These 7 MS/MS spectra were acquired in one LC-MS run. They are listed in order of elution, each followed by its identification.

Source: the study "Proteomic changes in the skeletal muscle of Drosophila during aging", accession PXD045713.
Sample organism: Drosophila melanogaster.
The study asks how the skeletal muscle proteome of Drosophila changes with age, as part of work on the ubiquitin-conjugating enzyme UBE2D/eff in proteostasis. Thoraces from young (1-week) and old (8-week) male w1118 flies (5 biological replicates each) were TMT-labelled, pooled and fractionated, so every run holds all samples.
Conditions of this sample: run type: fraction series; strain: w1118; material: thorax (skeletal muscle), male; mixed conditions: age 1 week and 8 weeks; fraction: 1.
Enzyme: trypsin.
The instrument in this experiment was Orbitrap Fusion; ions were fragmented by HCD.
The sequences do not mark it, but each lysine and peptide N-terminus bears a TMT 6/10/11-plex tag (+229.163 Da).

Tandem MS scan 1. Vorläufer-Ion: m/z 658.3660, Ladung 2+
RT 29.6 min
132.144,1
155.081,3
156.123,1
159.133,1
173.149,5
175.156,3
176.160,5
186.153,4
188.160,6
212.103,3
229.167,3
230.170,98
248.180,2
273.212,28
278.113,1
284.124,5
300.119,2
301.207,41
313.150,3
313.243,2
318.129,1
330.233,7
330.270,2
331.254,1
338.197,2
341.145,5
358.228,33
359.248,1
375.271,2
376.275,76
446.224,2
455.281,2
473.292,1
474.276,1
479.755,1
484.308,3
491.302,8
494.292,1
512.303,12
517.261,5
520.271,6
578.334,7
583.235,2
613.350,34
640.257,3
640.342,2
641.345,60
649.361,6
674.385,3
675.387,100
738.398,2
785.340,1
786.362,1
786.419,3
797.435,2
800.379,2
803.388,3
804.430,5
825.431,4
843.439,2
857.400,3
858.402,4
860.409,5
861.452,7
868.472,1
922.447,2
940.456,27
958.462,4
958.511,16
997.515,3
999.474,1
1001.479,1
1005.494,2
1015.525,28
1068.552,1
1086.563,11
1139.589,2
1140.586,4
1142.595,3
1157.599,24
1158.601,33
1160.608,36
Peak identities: 155.08 = int. GP | 212.10 = int. GPG | 230.17 = tag ion | 273.21 = a1 | 284.12 = int. PGE | 300.12 = int. PSD | 301.21 = b1 | 330.23 = a2 | 338.20 = y4²⁺ | 341.15 = int. GPGE | 358.23 = b2 | 359.25 = y1-NH3 | 376.28 = y1 | 455.28 = b3 | 473.29 = y2-H2O | 474.28 = y2-NH3 | 479.76 = y7²⁺ | 484.31 = a4 | 491.30 = y2 | 494.29 = b4-H2O | 512.30 = b4 | 578.33 = y3 | 583.24 = int. PGEPSD | 613.35 = a5 | 641.35 = b5 | 649.36 = precursor-H2O²⁺ | 675.39 = y4 | 738.40 = b6 | 786.42 = y5-H2O | 797.44 = a7 | 804.43 = y5 | 825.43 = b7 | 843.44 = y6-H2O | 861.45 = y6 | 922.45 = b8-H2O | 940.46 = b8 | 958.51 = y7 | 997.52 = y8-H2O | 1015.53 = y8
Proposed sequence: AGPGEPSDK (confidence 0.99)
Calculated monoisotopic mass: 1314.7185 Da

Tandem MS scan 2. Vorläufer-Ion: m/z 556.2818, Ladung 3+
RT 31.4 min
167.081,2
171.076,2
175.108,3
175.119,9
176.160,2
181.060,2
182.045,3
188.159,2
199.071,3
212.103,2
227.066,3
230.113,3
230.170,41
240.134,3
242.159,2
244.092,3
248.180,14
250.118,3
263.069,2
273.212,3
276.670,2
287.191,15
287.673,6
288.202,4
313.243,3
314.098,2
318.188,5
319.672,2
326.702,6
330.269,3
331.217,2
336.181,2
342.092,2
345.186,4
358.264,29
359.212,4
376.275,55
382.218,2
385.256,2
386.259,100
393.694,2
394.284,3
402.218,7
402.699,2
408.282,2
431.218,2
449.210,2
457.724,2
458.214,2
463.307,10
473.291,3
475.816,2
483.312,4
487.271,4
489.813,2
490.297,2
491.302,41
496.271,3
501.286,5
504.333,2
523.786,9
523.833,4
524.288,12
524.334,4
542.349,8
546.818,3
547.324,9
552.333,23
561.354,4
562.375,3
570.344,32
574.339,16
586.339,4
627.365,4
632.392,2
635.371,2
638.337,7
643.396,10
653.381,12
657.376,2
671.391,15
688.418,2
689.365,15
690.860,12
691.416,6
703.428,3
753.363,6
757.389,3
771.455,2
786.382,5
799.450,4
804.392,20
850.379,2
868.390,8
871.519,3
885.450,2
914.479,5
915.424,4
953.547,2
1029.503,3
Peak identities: 212.10 = int. TQ-H2O | 230.11 = int. TQ | 230.17 = tag ion | 244.09 = int. QD | 263.07 = int. DM[+15.9949] | 287.19 = b1 | 287.67 = y3-CH4SO²⁺ | 319.67 = y3²⁺ | 358.26 = a2 | 376.28 = y1 | 386.26 = b2 | 473.29 = y2-H2O | 483.31 = b3 | 491.30 = y2 | 542.35 = a4 | 552.33 = b4-H2O | 570.34 = b4 | 574.34 = y3-CH4SO | 638.34 = y3 | 643.40 = a5 | 653.38 = b5-H2O | 671.39 = b5 | 689.37 = y4-CH4SO | 753.36 = y4 | 771.46 = a6 | 799.45 = b6 | 804.39 = y5-CH4SO | 850.38 = y5-H2O | 868.39 = y5 | 914.48 = b7 | 1029.50 = b8
Proposed sequence: GVPSTQDDM[+15.9949]DK (confidence 0.99)
Calculated monoisotopic mass: 1665.8285 Da

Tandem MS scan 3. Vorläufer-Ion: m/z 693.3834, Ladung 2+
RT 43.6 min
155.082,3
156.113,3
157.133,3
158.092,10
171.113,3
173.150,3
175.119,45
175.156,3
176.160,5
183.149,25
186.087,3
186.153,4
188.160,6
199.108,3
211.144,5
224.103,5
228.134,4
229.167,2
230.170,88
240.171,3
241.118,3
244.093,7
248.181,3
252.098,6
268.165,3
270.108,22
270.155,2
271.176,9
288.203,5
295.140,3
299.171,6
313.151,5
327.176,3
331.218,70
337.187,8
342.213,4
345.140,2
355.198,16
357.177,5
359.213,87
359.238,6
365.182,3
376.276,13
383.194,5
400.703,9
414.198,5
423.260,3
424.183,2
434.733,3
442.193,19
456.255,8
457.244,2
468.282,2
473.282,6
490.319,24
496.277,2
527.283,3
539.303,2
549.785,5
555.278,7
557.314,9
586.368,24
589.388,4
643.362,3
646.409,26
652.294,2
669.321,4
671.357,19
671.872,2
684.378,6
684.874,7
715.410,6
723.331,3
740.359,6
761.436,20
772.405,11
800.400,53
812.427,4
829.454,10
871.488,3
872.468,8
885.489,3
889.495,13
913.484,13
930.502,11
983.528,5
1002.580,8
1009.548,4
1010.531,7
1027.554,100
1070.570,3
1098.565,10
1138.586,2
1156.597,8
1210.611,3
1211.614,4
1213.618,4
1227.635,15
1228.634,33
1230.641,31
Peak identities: 158.09 = y1-NH3 | 171.11 = int. PT-CO | 175.12 = y1 | 186.09 = int. NA | 199.11 = int. PT | 228.13 = int. IN | 230.17 = tag ion | 244.09 = int. NE | 271.18 = y2-NH3 | 288.20 = y2 | 295.14 = int. PTN-H2O | 299.17 = int. INA | 313.15 = int. PTN | 331.22 = a1 | 342.21 = y3-NH3 | 345.14 = int. TNE | 357.18 = int. NEI | 359.21 = b1 | 359.24 = y3 | 442.19 = int. PTNE | 456.26 = y4-NH3 | 457.24 = y8-NH3²⁺ | 473.28 = y4 | 539.30 = b3-H2O | 555.28 = int. PTNEI | 557.31 = b3 | 586.37 = y5 | 643.36 = a4 | 669.32 = int. PTNEIN | 671.36 = b4 | 684.38 = precursor-H2O²⁺ | 684.87 = precursor-NH3²⁺ | 715.41 = y6 | 772.41 = a5 | 800.40 = b5 | 812.43 = y7-NH3 | 829.45 = y7 | 885.49 = a6 | 913.48 = b6 | 930.50 = y8 | 1009.55 = y9-H2O | 1010.53 = y9-NH3 | 1027.55 = y9 | 1070.57 = a8 | 1098.57 = b8
Proposed sequence: EPTNEINALR (confidence 0.99)
Calculated monoisotopic mass: 1384.7513 Da

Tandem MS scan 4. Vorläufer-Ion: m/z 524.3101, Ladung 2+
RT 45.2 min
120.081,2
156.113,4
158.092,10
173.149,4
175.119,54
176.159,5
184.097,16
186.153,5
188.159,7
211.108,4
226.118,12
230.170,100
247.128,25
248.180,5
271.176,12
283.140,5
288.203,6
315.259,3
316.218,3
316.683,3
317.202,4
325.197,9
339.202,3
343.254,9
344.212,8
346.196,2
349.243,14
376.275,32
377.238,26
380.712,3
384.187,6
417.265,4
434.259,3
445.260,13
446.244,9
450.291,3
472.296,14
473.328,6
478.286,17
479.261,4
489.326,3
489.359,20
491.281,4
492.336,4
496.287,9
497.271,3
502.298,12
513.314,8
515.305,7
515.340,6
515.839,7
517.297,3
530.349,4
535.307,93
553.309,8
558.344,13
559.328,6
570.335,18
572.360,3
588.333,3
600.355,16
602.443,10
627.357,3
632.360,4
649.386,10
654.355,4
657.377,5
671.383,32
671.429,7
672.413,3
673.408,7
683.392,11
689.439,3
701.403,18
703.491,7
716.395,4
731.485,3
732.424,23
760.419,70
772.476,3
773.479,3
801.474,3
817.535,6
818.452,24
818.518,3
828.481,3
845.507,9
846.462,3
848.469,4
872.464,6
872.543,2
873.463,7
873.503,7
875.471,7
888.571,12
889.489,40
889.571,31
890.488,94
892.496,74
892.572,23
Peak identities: 120.08 = immonium F | 158.09 = y1-NH3 | 175.12 = y1 | 230.17 = tag ion | 271.18 = y2-NH3 | 283.14 = int. GPQ | 288.20 = y2 | 339.20 = int. PQI | 349.24 = a1 | 377.24 = b1 | 384.19 = int. TGPQ | 450.29 = a2 | 478.29 = b2 | 496.29 = y4-NH3 | 513.31 = y4 | 515.31 = precursor-H2O²⁺ | 517.30 = b3-H2O | 535.31 = b3 | 553.31 = y5-NH3 | 570.34 = y5 | 632.36 = b4 | 654.36 = y6-NH3 | 671.38 = y6 | 732.42 = a5 | 760.42 = b5 | 845.51 = a6 | 873.50 = b6
Proposed sequence: FTGPQIR (confidence 0.99)
Calculated monoisotopic mass: 1046.6076 Da

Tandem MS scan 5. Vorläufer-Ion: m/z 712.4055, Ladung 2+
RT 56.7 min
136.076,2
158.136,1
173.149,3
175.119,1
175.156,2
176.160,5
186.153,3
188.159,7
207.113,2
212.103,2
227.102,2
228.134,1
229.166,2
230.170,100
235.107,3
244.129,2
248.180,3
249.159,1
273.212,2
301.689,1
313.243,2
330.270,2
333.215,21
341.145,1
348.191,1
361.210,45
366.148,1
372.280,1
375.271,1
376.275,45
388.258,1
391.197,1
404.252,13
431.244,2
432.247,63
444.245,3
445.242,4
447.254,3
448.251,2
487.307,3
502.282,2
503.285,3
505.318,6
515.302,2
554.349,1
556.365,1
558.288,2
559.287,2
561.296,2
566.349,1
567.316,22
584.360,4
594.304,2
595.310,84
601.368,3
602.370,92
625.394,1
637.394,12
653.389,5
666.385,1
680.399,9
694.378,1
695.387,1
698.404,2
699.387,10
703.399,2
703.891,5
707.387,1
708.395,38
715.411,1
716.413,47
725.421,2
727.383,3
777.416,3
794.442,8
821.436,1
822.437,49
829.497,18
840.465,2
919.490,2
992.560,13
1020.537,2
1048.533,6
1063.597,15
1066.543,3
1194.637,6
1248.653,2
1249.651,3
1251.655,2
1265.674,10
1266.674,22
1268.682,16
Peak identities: 136.08 = immonium Y | 207.11 = int. AY-CO | 212.10 = int. NP | 227.10 = int. PE | 228.13 = int. IN | 230.17 = tag ion | 235.11 = int. AY | 333.22 = a1 | 341.15 = int. NPE | 348.19 = int. AYI | 361.21 = b1 | 376.28 = y1 | 391.20 = int. YIN | 404.25 = a2 | 432.25 = b2 | 487.31 = y2-H2O | 505.32 = y2 | 567.32 = a3 | 584.36 = y3-H2O | 595.31 = b3 | 602.37 = y3 | 680.40 = a4 | 698.40 = y4-H2O | 699.39 = y4-NH3 | 703.40 = precursor-H2O²⁺ | 703.89 = precursor-NH3²⁺ | 708.40 = b4 | 716.41 = y4 | 794.44 = a5 | 822.44 = b5 | 829.50 = y5 | 919.49 = b6 | 992.56 = y6 | 1020.54 = a7 | 1048.53 = b7 | 1063.60 = y7
Proposed sequence: MAYINPEK (confidence 0.99)
Calculated monoisotopic mass: 1422.7947 Da

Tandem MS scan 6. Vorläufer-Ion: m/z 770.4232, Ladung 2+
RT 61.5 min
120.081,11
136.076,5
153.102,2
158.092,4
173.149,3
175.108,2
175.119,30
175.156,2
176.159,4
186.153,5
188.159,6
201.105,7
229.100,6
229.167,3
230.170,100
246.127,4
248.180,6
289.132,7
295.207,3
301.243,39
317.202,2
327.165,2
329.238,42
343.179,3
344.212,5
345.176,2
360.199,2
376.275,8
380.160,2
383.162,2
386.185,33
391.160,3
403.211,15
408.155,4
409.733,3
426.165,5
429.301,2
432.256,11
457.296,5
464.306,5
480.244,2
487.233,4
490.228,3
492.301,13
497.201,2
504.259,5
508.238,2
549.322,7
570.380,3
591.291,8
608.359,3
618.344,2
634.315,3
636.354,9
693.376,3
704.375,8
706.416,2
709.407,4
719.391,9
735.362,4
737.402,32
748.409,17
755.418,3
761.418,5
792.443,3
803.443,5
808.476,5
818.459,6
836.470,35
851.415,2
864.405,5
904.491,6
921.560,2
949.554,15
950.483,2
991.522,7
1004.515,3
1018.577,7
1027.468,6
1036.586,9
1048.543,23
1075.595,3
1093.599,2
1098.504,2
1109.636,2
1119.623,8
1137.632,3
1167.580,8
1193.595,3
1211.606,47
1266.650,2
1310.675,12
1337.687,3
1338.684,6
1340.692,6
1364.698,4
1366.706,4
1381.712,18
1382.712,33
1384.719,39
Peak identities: 136.08 = immonium Y | 158.09 = y1-NH3 | 175.12 = y1 | 201.11 = int. PM-CO | 229.10 = int. PM | 230.17 = tag ion | 289.13 = y2-NH3 | 301.24 = a1 | 329.24 = b1 | 345.18 = int. GSTV | 386.19 = y3-NH3 | 403.21 = y3 | 464.31 = a2 | 487.23 = y4-NH3 | 492.30 = b2 | 504.26 = y4 | 549.32 = b3 | 591.29 = y5 | 608.36 = a4 | 618.34 = b4-H2O | 636.35 = b4 | 704.38 = y6 | 709.41 = a5 | 719.39 = b5-H2O | 737.40 = b5 | 761.42 = precursor-H2O²⁺ | 803.44 = y7 | 808.48 = a6 | 818.46 = b6-H2O | 836.47 = b6 | 904.49 = y8 | 921.56 = a7 | 949.55 = b7 | 991.52 = y9 | 1018.58 = b8-H2O | 1036.59 = b8 | 1048.54 = y10 | 1109.64 = a9 | 1119.62 = b9-H2O | 1137.63 = b9 | 1193.60 = y11-H2O | 1211.61 = y11
Proposed sequence: VYGSTVISTPMR (confidence 0.99)
Calculated monoisotopic mass: 1538.8330 Da

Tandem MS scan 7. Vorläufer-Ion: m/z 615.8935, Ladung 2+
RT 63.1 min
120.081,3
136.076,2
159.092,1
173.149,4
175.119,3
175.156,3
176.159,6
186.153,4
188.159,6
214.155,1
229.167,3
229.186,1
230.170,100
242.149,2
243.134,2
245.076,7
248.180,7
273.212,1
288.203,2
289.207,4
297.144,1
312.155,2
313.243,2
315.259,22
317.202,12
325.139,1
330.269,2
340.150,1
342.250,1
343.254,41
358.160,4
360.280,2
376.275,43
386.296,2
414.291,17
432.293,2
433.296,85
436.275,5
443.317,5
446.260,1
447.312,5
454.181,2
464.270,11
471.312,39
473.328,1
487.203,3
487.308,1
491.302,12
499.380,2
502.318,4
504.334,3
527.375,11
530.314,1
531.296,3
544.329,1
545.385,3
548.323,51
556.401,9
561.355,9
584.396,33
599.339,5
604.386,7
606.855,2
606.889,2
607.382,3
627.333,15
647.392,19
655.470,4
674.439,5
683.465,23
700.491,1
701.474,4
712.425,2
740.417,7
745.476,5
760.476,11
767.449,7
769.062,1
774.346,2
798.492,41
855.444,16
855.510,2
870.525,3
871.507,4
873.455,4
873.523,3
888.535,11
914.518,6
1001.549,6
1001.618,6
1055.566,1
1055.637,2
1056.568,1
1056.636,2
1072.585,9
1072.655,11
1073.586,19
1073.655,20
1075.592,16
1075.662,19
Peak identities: 214.16 = int. QL-CO | 230.17 = tag ion | 242.15 = int. QL | 315.26 = a1 | 343.25 = b1 | 376.28 = y1 | 433.30 = y2 | 443.32 = a2 | 471.31 = b2 | 530.31 = y3-H2O | 531.30 = y3-NH3 | 548.32 = y3 | 556.40 = a3 | 584.40 = b3 | 606.89 = precursor-H2O²⁺ | 607.38 = precursor-NH3²⁺ | 647.39 = y4 | 655.47 = a4 | 683.47 = b4 | 760.48 = y5 | 798.49 = b5 | 855.51 = b6 | 870.53 = y6-H2O | 871.51 = y6-NH3 | 888.54 = y6
Proposed sequence: LQLVDGK (confidence 0.99)
Calculated monoisotopic mass: 1229.7749 Da